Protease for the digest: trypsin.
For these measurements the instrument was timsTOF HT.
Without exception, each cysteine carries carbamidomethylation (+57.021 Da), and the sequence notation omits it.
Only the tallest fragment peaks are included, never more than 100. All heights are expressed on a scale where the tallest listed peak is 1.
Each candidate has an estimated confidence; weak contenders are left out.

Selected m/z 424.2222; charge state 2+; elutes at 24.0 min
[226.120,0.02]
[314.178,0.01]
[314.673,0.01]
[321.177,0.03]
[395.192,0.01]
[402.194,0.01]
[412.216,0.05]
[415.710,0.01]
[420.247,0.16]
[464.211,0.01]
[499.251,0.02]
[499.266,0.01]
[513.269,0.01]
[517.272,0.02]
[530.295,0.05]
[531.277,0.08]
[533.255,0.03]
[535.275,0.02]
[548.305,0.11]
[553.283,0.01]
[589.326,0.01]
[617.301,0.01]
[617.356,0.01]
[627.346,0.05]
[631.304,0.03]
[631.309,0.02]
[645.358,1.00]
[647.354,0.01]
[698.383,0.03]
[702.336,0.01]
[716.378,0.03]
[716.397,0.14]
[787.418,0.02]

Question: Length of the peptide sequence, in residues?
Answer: Residue count: 8.

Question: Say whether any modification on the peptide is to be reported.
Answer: No, none.

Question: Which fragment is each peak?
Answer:
y3+ +SSK	321.177
y4+ +V	420.247
y5+ +Q	548.305
y6+ +P	645.358
y7+ +A	716.397
y5-H2O+	530.295
y5-NH3+	531.277
y6-H2O+	627.346
y6-H2O++	314.178
y6-NH3++	314.673
y7-H2O+	698.383
prec-NH3++	415.710
int(PQ)	226.120
int(PQVS)	412.216
int(PQVSS)	499.251

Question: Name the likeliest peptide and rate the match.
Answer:
#1 MAPQVSSK, firm

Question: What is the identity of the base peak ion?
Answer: The ion y6+ gives the peak at m/z 645.358; it corresponds to the last 6 residues (PQVSSK), charge 1+.

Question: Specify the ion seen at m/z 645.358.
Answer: What appears at m/z 645.358 is y6+, namely the last 6 residues (PQVSSK), charge 1+.

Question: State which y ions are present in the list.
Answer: y3, y4, y5, y6 and y7.